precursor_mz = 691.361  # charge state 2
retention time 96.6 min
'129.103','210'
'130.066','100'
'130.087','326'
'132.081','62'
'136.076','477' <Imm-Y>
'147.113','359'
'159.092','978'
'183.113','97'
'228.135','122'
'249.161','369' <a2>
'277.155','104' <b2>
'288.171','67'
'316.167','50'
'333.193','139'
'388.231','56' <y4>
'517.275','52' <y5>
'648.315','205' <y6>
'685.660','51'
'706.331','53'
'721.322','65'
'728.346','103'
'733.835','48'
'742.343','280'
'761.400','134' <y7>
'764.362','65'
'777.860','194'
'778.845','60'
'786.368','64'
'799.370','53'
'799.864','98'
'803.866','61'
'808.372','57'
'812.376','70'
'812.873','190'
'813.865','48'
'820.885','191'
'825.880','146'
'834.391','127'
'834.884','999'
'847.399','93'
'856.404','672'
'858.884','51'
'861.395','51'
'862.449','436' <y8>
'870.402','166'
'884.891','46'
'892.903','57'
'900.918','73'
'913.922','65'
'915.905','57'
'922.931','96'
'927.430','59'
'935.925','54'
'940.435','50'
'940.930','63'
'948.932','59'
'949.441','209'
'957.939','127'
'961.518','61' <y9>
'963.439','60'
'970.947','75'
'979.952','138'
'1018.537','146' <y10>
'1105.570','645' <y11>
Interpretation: YLSGVTIMEAAAR 0.99
PTMs: none
Calculated mass: 1380.7071 Da
Bonds covered: 8 of 12
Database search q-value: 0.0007
Stretches of unproven order: Y1-L2, A10-R13

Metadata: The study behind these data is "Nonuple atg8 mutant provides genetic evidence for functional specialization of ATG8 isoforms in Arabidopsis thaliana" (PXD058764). The sample was sourced from Arabidopsis thaliana. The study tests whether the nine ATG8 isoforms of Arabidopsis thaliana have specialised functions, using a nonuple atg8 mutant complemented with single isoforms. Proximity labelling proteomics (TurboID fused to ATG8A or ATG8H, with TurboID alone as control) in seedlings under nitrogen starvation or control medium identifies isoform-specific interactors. Seedlings in ½ MS or nitrogen-free ½ MS overnight, 50 µM biotin 1 h; streptavidin pull-down, on-bead trypsin digestion; nanoLC C18 120 min gradient, Orbitrap Exploris 480 DDA with FAIMS (CV −45/−60/−75 V). Experimental condition: strain: Col-0; material: seedlings, 7-day-old; extract: streptavidin pull-down of biotinylated proteins, on-bead trypsin digest. Protease used: trypsin. Instrument and fragmentation method: Orbitrap Exploris 480, HCD.